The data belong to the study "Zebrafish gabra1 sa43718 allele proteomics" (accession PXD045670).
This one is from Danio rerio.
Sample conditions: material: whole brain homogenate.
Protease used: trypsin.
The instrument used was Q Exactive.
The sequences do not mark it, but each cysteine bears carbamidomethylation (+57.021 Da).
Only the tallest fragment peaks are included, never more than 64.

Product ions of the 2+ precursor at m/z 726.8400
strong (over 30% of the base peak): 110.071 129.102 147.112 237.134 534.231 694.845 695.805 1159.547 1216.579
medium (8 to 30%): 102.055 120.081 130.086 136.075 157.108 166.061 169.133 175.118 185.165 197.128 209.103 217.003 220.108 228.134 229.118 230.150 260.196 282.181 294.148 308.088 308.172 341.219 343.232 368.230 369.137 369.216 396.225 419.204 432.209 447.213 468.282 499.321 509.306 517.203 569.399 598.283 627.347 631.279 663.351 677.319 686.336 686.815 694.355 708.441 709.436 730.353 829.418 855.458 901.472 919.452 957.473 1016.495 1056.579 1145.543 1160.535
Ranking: {"RFDDPVVQSDM[Oxidation]K": "99%"}
Modifications: oxidation on M11
Calculated mass: 1451.6715 Da
Precursor error: -4.1 ppm
Backbone bonds with an ion: 8 of 11
Peak assignments: 120.081 is immonium F, 129.102 is y1-H2O, 130.086 is y1-NH3, 147.112 is y1, 230.150 is y2-CH4SO, 294.148 is y2, 419.204 is b3, 432.209 is y4-CH4SO, 517.203 is b4-NH3, 534.231 is b4, 631.279 is b5, 694.845 is precursor-CH4SO 2+, 730.353 is b6, 829.418 is b7, 855.458 is y8-CH4SO, 919.452 is y8, 957.473 is b8, 1159.547 is b10